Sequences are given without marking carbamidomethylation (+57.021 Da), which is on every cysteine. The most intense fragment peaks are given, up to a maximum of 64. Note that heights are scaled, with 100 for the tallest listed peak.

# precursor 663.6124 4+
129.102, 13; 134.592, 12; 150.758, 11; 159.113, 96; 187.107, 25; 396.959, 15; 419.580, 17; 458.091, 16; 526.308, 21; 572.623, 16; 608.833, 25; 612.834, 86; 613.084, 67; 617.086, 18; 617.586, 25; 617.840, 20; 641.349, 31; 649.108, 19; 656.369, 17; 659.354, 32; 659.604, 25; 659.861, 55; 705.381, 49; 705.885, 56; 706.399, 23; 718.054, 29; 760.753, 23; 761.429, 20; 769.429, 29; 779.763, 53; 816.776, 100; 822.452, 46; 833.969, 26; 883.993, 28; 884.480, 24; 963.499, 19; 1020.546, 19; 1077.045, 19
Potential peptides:
* SVQGKLNSATQKQTESYLRPLFR: 90%
Elemental formula: C116H191N35O36
Matched intensity: 55%
Protein match: Pre-mRNA-splicing factor 18 (PRPF18, Q99633)
Location: 213-235
Species: Homo sapiens
Observed mass: 2650.420 Da
Ion assignments:
* 159.113 = a2
* 187.107 = b2
* 526.308 = y8++
* 612.834 = b12-H2O++
* 617.086 = y21++++
* 641.349 = y10++
* 659.354 = precursor-NH3++++
* 659.604 = precursor-NH3++++ isotope
* 705.381 = y11++
* 705.885 = y11++ isotope
* 718.054 = y18+++
* 760.753 = y19+++
* 769.429 = y12++
* 779.763 = y20+++
* 822.452 = y21+++
* 883.993 = y14++
* 884.480 = precursor+++

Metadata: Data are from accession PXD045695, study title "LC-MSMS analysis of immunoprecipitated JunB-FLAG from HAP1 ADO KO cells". The sample was sourced from Homo sapiens. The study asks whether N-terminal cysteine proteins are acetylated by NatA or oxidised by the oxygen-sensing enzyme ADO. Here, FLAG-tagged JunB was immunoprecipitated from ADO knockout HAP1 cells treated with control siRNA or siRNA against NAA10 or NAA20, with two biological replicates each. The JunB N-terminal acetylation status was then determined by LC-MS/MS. The sample: strain: HAP1; material: cells; genotype: ADO knockout, transfected with JUNB-FLAG plasmid; health: chronic myelogenous leukemia derived cell line; treatment: non-targeting control siRNA; dose: 25 nM siRNA; medium: IMDM; extract: JUNB-FLAG immunoprecipitation (Flag-Trap), Arg-C digest. The peptide ions were fragmented by HCD; the mass spectrometer was Orbitrap Eclipse.